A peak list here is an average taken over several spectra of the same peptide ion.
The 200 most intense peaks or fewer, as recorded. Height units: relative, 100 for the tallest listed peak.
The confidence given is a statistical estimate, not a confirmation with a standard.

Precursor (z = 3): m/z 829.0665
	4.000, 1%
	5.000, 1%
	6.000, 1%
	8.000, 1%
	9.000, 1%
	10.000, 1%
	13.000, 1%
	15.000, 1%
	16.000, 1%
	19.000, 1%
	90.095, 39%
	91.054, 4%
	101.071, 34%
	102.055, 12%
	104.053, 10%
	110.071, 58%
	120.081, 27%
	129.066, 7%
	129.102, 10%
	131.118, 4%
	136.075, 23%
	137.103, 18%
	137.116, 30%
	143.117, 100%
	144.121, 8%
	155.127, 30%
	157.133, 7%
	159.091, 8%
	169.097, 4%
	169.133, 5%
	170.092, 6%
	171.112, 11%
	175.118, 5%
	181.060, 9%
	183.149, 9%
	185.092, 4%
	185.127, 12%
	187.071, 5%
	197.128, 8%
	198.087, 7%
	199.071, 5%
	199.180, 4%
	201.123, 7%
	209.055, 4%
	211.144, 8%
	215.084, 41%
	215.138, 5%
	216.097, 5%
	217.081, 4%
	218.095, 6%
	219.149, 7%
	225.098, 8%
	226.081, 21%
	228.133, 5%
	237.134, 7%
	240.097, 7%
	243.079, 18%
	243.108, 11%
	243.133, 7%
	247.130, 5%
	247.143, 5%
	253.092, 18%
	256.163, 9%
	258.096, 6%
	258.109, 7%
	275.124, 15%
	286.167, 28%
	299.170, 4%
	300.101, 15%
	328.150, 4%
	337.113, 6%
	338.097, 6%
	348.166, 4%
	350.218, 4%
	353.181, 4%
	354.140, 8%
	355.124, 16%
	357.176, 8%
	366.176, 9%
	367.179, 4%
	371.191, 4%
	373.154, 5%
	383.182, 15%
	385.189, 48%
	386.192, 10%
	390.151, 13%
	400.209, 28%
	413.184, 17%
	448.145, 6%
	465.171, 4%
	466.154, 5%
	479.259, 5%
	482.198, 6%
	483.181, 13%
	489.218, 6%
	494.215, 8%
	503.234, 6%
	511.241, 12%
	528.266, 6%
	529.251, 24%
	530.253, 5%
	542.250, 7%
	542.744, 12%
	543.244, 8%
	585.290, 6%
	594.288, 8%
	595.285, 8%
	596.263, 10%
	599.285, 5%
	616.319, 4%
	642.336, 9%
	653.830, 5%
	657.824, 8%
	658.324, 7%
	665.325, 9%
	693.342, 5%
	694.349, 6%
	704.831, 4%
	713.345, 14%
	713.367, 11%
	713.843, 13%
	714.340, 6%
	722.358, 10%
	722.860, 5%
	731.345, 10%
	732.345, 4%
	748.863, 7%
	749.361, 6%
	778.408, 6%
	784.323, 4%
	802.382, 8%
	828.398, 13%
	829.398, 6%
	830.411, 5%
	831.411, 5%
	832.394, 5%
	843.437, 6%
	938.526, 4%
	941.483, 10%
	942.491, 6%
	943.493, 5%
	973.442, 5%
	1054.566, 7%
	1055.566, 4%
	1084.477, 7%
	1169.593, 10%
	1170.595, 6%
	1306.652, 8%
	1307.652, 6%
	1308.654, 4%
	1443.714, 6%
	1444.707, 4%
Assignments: 243.079 (b3) | 599.285 (y5-H2O) | 594.288 (b11-NH3++) | 1169.593 (b21-H2O++) | 215.084 (a3) | 101.071 (immonium Q) | 102.055 (immonium E) | 104.053 (immonium M) | 110.071 (immonium H)
Suggested sequence: C[Ammonia-loss]VGIQNEQLVHHDIIDAIENMK[Ammonia-loss], tentative

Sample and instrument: Organism: Escherichia coli. Fragmented by HCD.